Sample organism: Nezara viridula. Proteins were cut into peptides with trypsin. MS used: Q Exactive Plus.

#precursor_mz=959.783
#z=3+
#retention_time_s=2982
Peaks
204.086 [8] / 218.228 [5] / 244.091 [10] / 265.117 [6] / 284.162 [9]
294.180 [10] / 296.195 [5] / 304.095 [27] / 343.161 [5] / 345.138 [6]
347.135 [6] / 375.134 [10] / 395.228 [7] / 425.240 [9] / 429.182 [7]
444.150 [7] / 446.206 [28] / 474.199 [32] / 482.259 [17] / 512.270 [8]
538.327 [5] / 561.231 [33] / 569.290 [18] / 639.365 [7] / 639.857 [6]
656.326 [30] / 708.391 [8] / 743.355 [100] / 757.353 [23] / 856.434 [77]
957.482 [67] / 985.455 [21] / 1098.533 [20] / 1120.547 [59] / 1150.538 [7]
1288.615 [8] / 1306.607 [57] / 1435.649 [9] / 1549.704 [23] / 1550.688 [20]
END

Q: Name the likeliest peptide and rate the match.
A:
  MGN[Deamidated]AVSPVVELTENEGEYTLSSSSTFK | good

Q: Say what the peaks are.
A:
int. EN 244.09
int. YT 265.12
y2 294.18
int. PVV 296.20
b3 304.10
int. GN[Deamidated]AV 343.16
int. TEN 345.14
a4 347.14
b4 375.13
y3 395.23
int. PVVE 425.24
a5 446.21
b5 474.20
y4 482.26
b6 561.23
y5 569.29
int. PVVELT 639.37
y6 656.33
y7 743.36
b8 757.35
y9 957.48
b10 985.46
b11 1098.53
y10 1120.55
y21-NH3 2+ 1150.54
y12-H2O 1288.62
y12 1306.61
y13 1435.65
y14 1549.70

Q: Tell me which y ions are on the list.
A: y2, y3, y4, y5, y6, y7, y9, y10, y12, y13 and y14.

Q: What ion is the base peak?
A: Ion: y7. m/z: 743.355. Corresponds to the last 7 residues (SSSSTFK), charge 1+.

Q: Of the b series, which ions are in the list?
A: b3, b4, b5, b6, b8, b10 and b11.

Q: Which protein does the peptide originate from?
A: Fatty acid-binding protein, muscle (NEZAVI_LOCUS14214, A0A9P0MWI2), residues 35 to 61.